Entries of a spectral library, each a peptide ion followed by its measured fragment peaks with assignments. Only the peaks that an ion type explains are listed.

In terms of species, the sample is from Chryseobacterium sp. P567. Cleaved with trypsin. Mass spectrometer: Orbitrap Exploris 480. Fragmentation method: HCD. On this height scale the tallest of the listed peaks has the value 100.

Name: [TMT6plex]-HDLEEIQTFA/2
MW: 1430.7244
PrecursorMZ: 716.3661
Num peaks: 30
110.071 5 imm H
120.081 45 imm F
212.103 16 internal QT-H2O
221.129 24 internal TF-CO
230.113 4 internal QT
230.170 14 tag ion
237.123 13 y2
242.150 3 internal IQ
249.123 10 internal TF
259.093 2 internal EE
367.229 7 b1
418.211 5 b5-H2O(2+)
427.216 55 b5(2+)
448.219 3 y4-H2O
482.256 21 b2
483.758 6 b6(2+)
547.788 3 b7(2+)
589.306 5 b8-H2O(2+)
595.341 14 b3
696.388 4 a4
724.382 29 b4
825.429 13 a5
835.412 3 b5-H2O
853.424 100 b5
938.514 9 a6
948.499 3 b6-H2O
966.509 37 b6
1066.568 2 a7
1094.566 12 b7
1177.606 6 b8-H2O
Probability: 99%

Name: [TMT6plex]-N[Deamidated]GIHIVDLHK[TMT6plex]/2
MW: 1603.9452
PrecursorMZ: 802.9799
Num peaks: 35
110.071 30 imm H
223.156 6 internal IH-CO
230.170 74 tag ion
251.150 8 internal IH
308.172 7 internal GIH
345.197 29 b1
374.223 5 a2
376.276 90 y1
402.218 37 b2
421.257 5 internal GIHI
465.246 6 internal HIVD
487.307 45 a3
490.273 7 b7(2+)
513.334 58 y2
515.302 66 b3
545.832 13 y7(2+)
624.365 25 a4
626.418 91 y3
630.884 10 y9(2+)
652.361 100 b4
724.417 17 y4-NH3
737.449 15 a5
741.445 48 y4
765.445 53 b5
793.974 29 precursor-H2O(2+)
840.512 65 y5
864.512 26 b6
953.596 39 y6
979.539 98 b7
1064.626 5 a8
1090.657 46 y7
1092.625 30 b8
1201.685 8 a9
1229.683 16 b9
1260.762 23 y9
Probability: 99%

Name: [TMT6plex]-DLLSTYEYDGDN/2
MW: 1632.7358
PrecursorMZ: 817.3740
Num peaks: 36
133.061 47 y1
136.076 100 imm Y
173.056 12 internal DG
230.077 5 y2-H2O
230.170 70 tag ion
231.061 8 y2-NH3
247.108 7 internal TY-H2O
248.088 10 y2
251.103 7 internal YD-CO
265.118 10 internal TY
275.102 6 internal YE-H2O
279.097 14 internal YD
287.099 6 y3-H2O
288.083 20 y3-NH3
293.113 10 internal YE
336.119 5 internal YDG
345.198 21 b1
402.125 5 y4-H2O
420.135 5 y4
430.286 8 a2
451.146 8 internal YDGD
458.281 33 b2
543.371 8 a3
571.365 42 b3
640.386 13 b4-H2O
658.397 33 b4
731.451 9 a5
741.434 39 b5-H2O
759.445 47 b5
894.513 13 a6
904.497 16 b6-H2O
922.507 26 b6
1023.556 11 a7
1051.550 55 b7
1214.611 5 b8
1329.643 7 b9
Probability: 99%

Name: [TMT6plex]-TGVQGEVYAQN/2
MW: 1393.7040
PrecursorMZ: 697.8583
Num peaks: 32
133.061 9 y1
136.076 56 imm Y
172.107 2 internal AQ-CO
187.071 9 internal GE
200.103 21 internal AQ
207.113 9 internal YA-CO
230.170 13 tag ion
235.108 9 internal YA
235.144 4 internal VY-CO
243.109 28 y2-H2O
244.093 22 y2-NH3
261.119 12 y2
263.139 3 internal VY
315.130 12 y3-NH3
331.218 4 b1
332.157 4 y3
363.167 3 internal YAQ
388.239 5 b2
459.314 6 a3
487.308 20 b3
587.375 2 a4
615.366 24 b4
672.387 16 b5
773.435 19 a6
784.405 2 b6-NH3
801.429 100 b6
872.504 16 a7
883.476 2 b7-NH3
900.497 71 b7
1035.567 7 a8
1063.562 25 b8
1134.596 8 b9
Probability: 99%

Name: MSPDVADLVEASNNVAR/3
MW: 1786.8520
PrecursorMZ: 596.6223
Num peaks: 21
175.119 39 y1
191.085 23 a2
219.080 14 b2
246.156 19 y2
300.119 9 internal SPD
312.156 27 internal PDV
345.226 8 y3
383.194 14 internal PDVA
459.268 19 y4
498.221 54 internal PDVAD
530.226 8 b5
573.310 21 y5
611.302 16 internal PDVADL
660.342 63 y6
716.293 18 b7
731.380 70 y7
829.375 11 b8
842.411 22 y8-H2O
843.399 11 y8-NH3
860.422 100 y8
959.490 18 y9
Probability: 99%

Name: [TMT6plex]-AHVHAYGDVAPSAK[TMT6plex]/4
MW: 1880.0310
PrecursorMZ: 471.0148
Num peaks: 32
110.071 24 imm H
136.076 5 imm Y
157.097 6 internal PS-CO
167.082 2 internal PS-H2O
185.092 4 internal PS
209.103 3 internal HA
230.170 42 tag ion
235.108 2 internal AY
301.207 3 b1
316.202 16 y4(2+)
336.118 2 internal YGD
337.700 37 b4(2+)
373.219 27 b5(2+)
376.276 19 y1
407.155 3 internal AYGD
410.272 2 a2
438.266 12 b2
447.313 22 y2
454.751 8 b6(2+)
483.261 8 b7(2+)
509.340 4 a3
516.334 3 y3-H2O
531.771 2 b8-H2O(2+)
534.345 37 y3
537.334 17 b3
540.775 100 b8(2+)
590.309 9 b9(2+)
613.385 4 y4-H2O
625.828 3 b10(2+)
631.397 21 y4
674.394 7 b4
745.431 2 b5
Probability: 99%